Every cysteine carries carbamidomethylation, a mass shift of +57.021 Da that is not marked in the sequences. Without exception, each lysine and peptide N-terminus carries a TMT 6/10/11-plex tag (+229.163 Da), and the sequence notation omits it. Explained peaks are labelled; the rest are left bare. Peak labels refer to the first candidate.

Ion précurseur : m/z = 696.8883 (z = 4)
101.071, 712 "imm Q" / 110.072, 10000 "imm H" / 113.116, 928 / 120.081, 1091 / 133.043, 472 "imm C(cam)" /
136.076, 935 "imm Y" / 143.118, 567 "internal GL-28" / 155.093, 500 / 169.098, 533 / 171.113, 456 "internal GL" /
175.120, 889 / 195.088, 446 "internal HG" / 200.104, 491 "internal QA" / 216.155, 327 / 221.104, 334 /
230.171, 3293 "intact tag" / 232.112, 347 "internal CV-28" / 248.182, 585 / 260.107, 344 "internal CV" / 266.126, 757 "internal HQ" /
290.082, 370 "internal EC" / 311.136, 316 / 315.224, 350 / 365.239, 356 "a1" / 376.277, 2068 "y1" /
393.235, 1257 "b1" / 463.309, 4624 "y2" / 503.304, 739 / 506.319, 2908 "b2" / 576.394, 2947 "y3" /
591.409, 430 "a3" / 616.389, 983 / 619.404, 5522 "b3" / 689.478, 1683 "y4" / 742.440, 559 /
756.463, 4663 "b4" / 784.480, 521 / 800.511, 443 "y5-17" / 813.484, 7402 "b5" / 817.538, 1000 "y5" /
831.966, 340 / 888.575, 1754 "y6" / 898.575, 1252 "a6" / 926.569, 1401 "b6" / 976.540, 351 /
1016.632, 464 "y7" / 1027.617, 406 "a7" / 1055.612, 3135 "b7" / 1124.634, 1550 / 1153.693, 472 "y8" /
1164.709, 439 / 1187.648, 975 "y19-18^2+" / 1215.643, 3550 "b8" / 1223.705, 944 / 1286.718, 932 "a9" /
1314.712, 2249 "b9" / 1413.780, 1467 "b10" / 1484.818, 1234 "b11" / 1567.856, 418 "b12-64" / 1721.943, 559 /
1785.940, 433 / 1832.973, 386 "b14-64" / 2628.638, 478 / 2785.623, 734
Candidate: YLLHGLECVVAM[Oxidation]HQAQLISK
Probability correct: 99%
Calculated mass: 2783.5232 Da | Precursor error: +0.3 ppm | Bond coverage: 19 of 19 | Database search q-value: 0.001 | Residues whose order the peaks leave open: none

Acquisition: The sample was prepared from Homo sapiens. The sample: strain: iPSC line with NKX2-1 GFP and SFTPC tdTomato reporters; material: iPSC-derived alveolar epithelial type 2 cells; genotype: doxycycline-inducible KRAS G12D in AAVS1; extract: whole proteome; tmt mix: doxycycline vs vehicle. Digested with trypsin. Instrument of acquisition: Q Exactive HF-X. Fragment m/z values are singly charged equivalents where a charge could be assigned, and as recorded otherwise.